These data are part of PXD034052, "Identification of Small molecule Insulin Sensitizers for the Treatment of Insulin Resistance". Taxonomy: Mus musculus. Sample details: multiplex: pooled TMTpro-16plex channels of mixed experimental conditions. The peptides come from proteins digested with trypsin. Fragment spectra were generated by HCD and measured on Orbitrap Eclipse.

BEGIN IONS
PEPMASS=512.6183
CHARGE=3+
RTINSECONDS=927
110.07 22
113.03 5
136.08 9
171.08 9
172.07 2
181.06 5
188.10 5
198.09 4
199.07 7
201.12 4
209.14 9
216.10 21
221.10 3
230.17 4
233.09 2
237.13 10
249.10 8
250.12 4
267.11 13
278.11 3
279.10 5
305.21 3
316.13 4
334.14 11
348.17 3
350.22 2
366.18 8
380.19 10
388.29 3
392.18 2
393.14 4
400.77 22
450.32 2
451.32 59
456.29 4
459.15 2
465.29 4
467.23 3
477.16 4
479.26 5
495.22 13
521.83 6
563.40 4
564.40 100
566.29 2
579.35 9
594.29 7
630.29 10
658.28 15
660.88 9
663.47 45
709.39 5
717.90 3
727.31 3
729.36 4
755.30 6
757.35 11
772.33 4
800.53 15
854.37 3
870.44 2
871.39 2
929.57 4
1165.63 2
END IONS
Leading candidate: TNYDIEHVIK(+304.21) (prob. 99%)
Mods: a TMTpro tag on K10 | Mass error: +1.0 ppm | Bond coverage: 9 of 9 | Protein match: Annexin A6 (Anxa6, P14824) | Order not fixed by the main ion series: none
Peak assignments:
| m/z | ion |
|---|---|
| 110.07 | imm(H) |
| 136.08 | imm(Y) |
| 188.10 | a2+ |
| 198.09 | b2-H2O+ |
| 199.07 | b2-NH3+ |
| 209.14 | int HV-CO |
| 216.10 | b2+ |
| 237.13 | int HV |
| 249.10 | int EH-H2O |
| 250.12 | int NY-CO |
| 267.11 | int EH |
| 278.11 | int NY |
| 279.10 | int YD |
| 305.21 | whole tag |
| 348.17 | int EHV-H2O |
| 350.22 | int HVI |
| 366.18 | int EHV |
| 380.19 | int IEH |
| 392.18 | int YDI |
| 393.14 | int NYD |
| 400.77 | y4++ |
| 451.32 | y1+ |
| 456.29 | y5-H2O++ |
| 465.29 | y5++ |
| 477.16 | b4-NH3+ |
| 479.26 | int IEHV |
| 495.22 | int DIEH |
| 521.83 | y6++ |
| 564.40 | y2+ |
| 579.35 | y7++ |
| 660.88 | y8++ |
| 663.47 | y3+ |
| 709.39 | y9-NH3++ |
| 717.90 | y9++ |
| 800.53 | y4+ |
| 929.57 | y5+ |